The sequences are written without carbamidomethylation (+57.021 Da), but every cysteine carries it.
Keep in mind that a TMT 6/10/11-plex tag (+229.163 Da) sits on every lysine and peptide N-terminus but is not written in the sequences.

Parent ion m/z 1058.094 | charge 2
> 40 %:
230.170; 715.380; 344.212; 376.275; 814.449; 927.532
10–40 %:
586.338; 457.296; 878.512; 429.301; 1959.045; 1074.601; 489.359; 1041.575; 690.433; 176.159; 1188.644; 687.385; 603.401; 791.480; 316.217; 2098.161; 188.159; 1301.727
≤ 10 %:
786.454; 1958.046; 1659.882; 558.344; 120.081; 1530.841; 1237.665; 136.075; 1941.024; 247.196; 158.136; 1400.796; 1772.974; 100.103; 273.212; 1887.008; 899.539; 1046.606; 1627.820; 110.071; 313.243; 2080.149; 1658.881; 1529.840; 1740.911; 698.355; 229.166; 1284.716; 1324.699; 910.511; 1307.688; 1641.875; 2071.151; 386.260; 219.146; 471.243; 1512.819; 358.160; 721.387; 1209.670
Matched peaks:
* 120.081 = F immonium
* 136.075 = Y immonium
* 230.170 = intact tag
* 316.217 = a1+
* 344.212 = b1+
* 358.160 = EEV internal
* 376.275 = y1+
* 429.301 = a2+
* 457.296 = b2+
* 471.243 = IEEV internal
* 489.359 = y2+
* 558.344 = a3+
* 586.338 = b3+
* 603.401 = y3+
* 687.385 = a4+
* 690.433 = y4+
* 698.355 = b4-NH3+
* 715.380 = b4+
* 786.454 = a5+
* 791.480 = y5+
* 814.449 = b5+
* 878.512 = y6+
* 899.539 = a6+
* 910.511 = b6-NH3+
* 927.532 = b6+
* 1041.575 = y7+
* 1046.606 = a7+
* 1074.601 = b7+
* 1188.644 = y8+
* 1209.670 = a8+
* 1237.665 = b8+
* 1301.727 = y9+
* 1324.699 = b9+
* 1400.796 = y10+
* 1512.819 = y11-NH3+
* 1529.840 = y11+
* 1658.881 = y12+
Best hit: NIEEVLFYSTSNLK, high, 99%
Modified residues: only the fixed ones
Share of listed intensity explained: 84%
Bond coverage: 13 of 13
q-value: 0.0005
Observed mass: 2114.173 Da

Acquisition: Organism: Nematostella vectensis. Sample conditions: material: decellularized mesoglea (extracellular matrix). Digestion protease: trypsin. Recorded on Q Exactive.